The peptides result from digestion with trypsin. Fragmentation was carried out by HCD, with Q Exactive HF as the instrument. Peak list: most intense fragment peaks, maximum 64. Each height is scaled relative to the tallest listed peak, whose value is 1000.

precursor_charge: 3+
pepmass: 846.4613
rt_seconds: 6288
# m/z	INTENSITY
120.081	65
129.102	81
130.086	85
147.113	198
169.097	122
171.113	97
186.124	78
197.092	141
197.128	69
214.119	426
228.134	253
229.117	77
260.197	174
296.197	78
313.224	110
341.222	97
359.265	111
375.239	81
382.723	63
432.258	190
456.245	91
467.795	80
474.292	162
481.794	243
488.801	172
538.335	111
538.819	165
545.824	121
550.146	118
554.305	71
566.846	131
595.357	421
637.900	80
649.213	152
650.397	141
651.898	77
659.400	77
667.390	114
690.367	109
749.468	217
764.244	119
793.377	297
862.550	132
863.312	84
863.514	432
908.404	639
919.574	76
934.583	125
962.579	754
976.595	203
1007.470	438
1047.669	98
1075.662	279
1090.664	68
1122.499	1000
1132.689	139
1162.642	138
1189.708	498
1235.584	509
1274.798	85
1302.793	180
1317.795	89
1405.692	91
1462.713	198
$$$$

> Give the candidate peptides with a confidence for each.
1. VNPSRLPVVIGGLLDVDCSEDVIK (confidence 0.99)

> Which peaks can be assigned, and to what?
129.10: y1-H2O+
130.09: y1-NH3+
147.11: y1+
171.11: internal-IG
186.12: a2+
197.09: b2-NH3+
197.13: internal-PV
214.12: b2+
228.13: internal-IGG
229.12: internal-LD
260.20: y2+
296.20: internal-PVV
359.27: y3+
382.72: b7++
432.26: b8++
474.29: y4+
481.79: b9++
538.34: b10++
554.31: b5+
566.85: b11++
595.36: b12++
650.40: internal-PSRLPV
651.90: b13++
667.39: b6+
690.37: y6+
793.38: y7+
863.51: b8+
908.40: y8+
934.58: a9+
962.58: b9+
1007.47: y9+
1047.67: a10+
1075.66: b10+
1122.50: y10+
1132.69: b11+
1162.64: y22++
1189.71: b12+
1235.58: y11+
1274.80: a13+
1302.79: b13+
1405.69: y13+
1462.71: y14+

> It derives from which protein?
Clathrin heavy chain 1 (Cltc, Q68FD5), residues 807 to 830 (shared; other genes: 1).